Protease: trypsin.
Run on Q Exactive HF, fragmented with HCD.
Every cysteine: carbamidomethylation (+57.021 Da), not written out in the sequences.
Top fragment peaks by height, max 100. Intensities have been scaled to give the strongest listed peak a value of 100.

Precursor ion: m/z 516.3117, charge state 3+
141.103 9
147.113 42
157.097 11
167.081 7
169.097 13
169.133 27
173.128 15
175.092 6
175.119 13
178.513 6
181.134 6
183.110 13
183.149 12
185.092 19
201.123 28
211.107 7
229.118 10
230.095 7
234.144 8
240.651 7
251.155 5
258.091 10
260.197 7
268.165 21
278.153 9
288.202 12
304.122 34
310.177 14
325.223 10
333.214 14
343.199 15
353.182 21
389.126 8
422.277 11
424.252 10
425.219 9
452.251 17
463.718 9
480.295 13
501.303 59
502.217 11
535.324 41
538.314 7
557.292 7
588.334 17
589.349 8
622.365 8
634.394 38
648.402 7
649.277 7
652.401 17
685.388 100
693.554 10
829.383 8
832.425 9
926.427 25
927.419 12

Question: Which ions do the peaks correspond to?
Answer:
147.11,y1
234.14,y2
333.21,y3
501.30,y5
251.16,y5^2
588.33,y6
685.39,y7
343.20,y7^2
229.12,b2
652.40,b6
480.30,b9^2
211.11,b2-H2O
310.18,b3-H2O
535.32,b5-H2O
268.17,b5-H2O^2
634.39,b6-H2O
201.12,a2
141.10,PA-CO internal
157.10,PS-CO internal
167.08,PS-H2O internal
169.10,PA internal
185.09,PS internal
325.22,VKP internal
353.18,PSPA internal
422.28,KPVP internal
452.25,PSPAV internal

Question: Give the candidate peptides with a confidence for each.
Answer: EVVKPVPIPSPAVSK
Certainty: very strong

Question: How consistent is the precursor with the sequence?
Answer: The error is +0.2 ppm relative to the theoretical m/z of 516.3116.

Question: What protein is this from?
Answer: PDZ and LIM domain 5 (PDLIM5, A0A3Q1N6S6), residues 102 to 116.

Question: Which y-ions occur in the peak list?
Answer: y1, y2, y3, y5, y6 and y7.